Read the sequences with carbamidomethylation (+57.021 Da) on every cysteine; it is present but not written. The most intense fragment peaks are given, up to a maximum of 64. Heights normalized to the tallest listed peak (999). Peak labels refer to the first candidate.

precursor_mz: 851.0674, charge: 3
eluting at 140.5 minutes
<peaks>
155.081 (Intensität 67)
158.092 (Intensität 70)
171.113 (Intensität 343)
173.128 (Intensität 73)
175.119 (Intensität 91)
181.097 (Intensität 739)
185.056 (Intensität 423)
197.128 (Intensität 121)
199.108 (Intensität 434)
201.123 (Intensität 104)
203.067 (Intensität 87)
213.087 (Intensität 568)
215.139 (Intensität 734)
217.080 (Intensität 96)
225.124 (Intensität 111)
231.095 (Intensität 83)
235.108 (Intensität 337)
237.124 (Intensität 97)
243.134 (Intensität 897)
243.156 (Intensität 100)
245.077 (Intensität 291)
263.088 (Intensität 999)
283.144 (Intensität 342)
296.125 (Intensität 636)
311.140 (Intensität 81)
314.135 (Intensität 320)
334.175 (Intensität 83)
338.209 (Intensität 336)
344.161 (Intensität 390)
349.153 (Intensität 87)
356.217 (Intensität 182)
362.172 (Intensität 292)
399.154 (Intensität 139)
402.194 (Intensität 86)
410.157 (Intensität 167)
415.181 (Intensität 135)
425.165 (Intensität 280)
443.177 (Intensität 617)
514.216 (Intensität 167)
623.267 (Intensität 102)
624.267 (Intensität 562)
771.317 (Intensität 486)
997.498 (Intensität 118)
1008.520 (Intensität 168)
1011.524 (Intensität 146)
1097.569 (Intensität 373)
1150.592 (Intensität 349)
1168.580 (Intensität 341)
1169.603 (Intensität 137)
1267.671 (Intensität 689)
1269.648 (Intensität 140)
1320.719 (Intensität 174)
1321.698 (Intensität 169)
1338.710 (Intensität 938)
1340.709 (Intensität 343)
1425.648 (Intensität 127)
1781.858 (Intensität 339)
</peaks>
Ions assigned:
- 263.088: y2
- 410.157: y3
- 771.317: y6
- 243.134: b2
- 356.217: b3
- 1097.569: b9
- 1267.671: b11
- 1338.710: b12
- 245.077: y2-H2O
- 225.124: b2-H2O
- 338.209: b3-H2O
- 1150.592: b10-H2O
- 1321.698: b12-NH3
- 215.139: a2
- 171.113: internal-AV
- 181.097: internal-PT-H2O
- 199.108: internal-PT
- 213.087: internal-PD
- 217.080: internal-DT
- 283.144: internal-YF-CO
- 296.125: internal-PDT-H2O
- 311.140: internal-YF
- 314.135: internal-PDT
- 344.161: internal-PTY-H2O
- 362.172: internal-PTY
- 443.177: internal-PDTE
- 624.267: internal-PTYFD
Candidate sequences: {"ELLFLDQHTAVAPDTEPTYFDE": "highly likely"}
Modifications: none | Matched intensity: 72% | Backbone bonds with an ion: 8 of 21 | Order not shown by the fragments: E1-L2, F4-T9, A10-V11, P13-E16, P17-Y19, D21-E22

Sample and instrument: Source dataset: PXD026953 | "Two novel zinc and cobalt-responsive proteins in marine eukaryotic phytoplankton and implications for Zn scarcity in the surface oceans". Sample details: organism: Thalassiosira pseudonana; strain: CCMP1335; material: whole cells; treatment: cobalt added (no zinc); time: log phase; medium: EDTA-buffered trace metal seawater medium. The enzyme used for digestion was trypsin. Instrument: Q Exactive.